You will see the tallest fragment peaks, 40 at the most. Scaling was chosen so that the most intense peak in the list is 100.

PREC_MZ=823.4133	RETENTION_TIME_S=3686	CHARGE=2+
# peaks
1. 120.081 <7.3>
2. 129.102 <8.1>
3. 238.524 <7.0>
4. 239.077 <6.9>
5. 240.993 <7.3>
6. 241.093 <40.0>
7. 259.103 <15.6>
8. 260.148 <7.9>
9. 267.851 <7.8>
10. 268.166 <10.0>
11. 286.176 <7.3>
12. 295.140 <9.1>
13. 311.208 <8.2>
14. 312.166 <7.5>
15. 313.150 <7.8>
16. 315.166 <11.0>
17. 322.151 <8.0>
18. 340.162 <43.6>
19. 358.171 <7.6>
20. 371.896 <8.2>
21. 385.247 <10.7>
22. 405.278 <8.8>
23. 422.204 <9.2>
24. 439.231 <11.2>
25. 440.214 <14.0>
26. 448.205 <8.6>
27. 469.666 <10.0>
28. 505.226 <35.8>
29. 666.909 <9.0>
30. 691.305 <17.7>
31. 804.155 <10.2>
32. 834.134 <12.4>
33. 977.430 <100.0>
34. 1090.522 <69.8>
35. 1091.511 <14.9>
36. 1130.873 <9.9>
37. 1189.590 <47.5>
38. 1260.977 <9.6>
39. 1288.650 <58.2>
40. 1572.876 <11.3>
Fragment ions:
y1-H2O: 129.102
b3-H2O: 241.093
b3: 259.103
internal SVV-H2O: 268.166
internal SVV: 286.176
y3-H2O: 315.166
b4-H2O: 340.162
b4: 358.171
internal SVVV: 385.247
b5-H2O: 439.231
b5-NH3: 440.214
y4: 448.205
y5: 505.226
y6: 691.305
y9: 977.430
y10: 1090.522
y11: 1189.590
y12: 1288.650
Best hit: GNSVVVIGTQWGDEGK
Confidence in the match: 0.99
Mass error: +0.8 ppm; Intensity explained: 72%; Cleavages seen: 8 of 15; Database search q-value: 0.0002; Species: Candidatus Thiodictyon; Measured neutral mass: 1644.812 Da

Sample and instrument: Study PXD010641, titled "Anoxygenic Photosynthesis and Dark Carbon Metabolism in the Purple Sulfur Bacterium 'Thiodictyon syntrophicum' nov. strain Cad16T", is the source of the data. Taxonomy: Candidatus Thiodictyon syntrophicum str. Cad16. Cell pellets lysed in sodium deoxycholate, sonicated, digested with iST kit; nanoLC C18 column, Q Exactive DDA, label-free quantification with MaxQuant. Sample conditions: strain: Cad16T; genome: GCA_002813775.1; material: cells from in situ dialysis bag culture; medium: autotrophic Pfennig's medium II; setting: Lake Cadagno chemocline, in situ. Digestion was done with trypsin. Mass spectrometer: Q Exactive. Fragmentation method: HCD.